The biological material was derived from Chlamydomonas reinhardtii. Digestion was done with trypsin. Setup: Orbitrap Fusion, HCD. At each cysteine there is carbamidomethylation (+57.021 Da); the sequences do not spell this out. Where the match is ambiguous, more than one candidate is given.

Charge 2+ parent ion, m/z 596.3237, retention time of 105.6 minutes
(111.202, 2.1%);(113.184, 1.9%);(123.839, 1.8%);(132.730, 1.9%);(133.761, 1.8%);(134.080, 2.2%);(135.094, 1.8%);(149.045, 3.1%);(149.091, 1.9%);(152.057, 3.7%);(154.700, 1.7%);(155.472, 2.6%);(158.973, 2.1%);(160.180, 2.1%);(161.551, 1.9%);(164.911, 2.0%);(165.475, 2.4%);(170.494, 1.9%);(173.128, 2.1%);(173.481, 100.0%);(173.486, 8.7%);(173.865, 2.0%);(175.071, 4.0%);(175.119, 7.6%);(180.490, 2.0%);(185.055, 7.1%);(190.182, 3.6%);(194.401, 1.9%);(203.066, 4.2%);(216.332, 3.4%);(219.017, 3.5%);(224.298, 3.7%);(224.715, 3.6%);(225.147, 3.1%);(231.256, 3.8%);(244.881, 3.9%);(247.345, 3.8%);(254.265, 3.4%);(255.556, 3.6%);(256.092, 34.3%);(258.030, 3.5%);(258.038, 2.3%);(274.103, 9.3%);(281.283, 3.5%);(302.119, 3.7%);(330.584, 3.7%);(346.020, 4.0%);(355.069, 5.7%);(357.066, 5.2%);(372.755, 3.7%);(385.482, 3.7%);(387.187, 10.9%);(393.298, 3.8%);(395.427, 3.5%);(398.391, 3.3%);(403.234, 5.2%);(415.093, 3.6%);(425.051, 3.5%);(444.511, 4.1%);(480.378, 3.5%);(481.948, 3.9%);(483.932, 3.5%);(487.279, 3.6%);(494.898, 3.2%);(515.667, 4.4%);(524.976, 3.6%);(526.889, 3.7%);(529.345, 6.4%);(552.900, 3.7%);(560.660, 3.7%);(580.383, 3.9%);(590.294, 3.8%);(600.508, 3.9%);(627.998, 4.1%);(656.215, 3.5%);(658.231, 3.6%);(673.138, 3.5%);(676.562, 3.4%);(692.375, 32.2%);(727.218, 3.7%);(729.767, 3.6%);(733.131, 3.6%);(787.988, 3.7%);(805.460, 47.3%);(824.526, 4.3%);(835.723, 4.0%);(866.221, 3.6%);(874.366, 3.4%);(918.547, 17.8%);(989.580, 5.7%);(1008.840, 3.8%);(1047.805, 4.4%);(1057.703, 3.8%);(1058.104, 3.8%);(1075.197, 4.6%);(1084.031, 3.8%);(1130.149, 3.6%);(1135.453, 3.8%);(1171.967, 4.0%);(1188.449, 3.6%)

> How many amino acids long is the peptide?
10 residues.

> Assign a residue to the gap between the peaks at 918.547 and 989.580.
The distance between the peaks is 71.033, which fits the residue mass of alanine (A), 71.037.

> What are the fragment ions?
[(175.12, "y1 +R"), (529.35, "y4 +QLL"), (692.38, "y5 +M[Dioxidation]"), (805.46, "y6 +I"), (403.23, "y6(2+)"), (918.55, "y7 +L"), (989.58, "y8 +A"), (203.07, "b2 +DS"), (274.10, "b3 +A"), (387.19, "b4 +L"), (185.06, "b2-18"), (256.09, "b3-18"), (175.07, "a2")]

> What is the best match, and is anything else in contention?
DSALIM[Dioxidation]QLLR
P(correct): 90%

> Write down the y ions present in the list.
y1, y4, y5, y6, y7 and y8.

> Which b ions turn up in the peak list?
b2, b3 and b4.

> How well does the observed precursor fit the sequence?
The calculated value is m/z 596.3237, and the resulting error is -0.1 ppm.